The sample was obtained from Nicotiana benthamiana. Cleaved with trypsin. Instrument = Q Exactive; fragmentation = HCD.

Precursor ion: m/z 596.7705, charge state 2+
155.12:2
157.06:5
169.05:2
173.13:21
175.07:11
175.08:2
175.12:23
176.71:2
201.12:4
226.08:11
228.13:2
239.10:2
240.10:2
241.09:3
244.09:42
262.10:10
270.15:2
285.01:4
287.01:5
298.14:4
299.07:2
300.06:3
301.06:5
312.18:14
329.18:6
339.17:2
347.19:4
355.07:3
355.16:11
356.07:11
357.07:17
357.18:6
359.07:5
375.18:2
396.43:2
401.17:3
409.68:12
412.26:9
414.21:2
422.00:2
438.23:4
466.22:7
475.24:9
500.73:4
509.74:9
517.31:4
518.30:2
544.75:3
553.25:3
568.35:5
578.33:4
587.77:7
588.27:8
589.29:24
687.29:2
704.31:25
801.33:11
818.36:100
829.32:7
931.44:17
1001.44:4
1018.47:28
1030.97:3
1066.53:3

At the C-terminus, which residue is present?
The residue is arginine (R).

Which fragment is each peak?
y1 +R = 175.12; y2 +H = 312.18; y3 +Y = 475.24; y4 +N = 589.29; y5 +D = 704.31; y6 +N = 818.36; y6^2 = 409.68; y7 +I = 931.44; y7^2 = 466.22; y8 +S = 1018.47; y8^2 = 509.74; y9^2 +S = 553.25; b2 +SS = 175.07; b3 +S = 262.10; y5-NH3 = 687.29; y6-NH3 = 801.33; y6-NH3^2 = 401.17; y8-NH3 = 1001.44; y8-H2O^2 = 500.73; y9-NH3^2 = 544.75; b2-H2O = 157.06; b3-H2O = 244.09; b4-H2O = 357.18; precursor-H2O^2 = 587.77; precursor-NH3^2 = 588.27; internal SI-CO = 173.13; internal SI = 201.12; internal IN = 228.13

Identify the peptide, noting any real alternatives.
SSSINDNYHR [99%]

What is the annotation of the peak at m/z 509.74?
m/z: 509.74 | Ion: y8^2 | Description: the last 8 residues (SINDNYHR), charge 2+

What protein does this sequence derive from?
1,4-dihydroxy-2-naphthoyl-CoA synthase (LOC104210817, A0A1U7UZC5, Nicotiana sylvestris), residues 38 to 47.

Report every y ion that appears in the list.
y1, y2, y3, y4, y5, y6, y7, y8 and y9.

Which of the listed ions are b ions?
b2 and b3.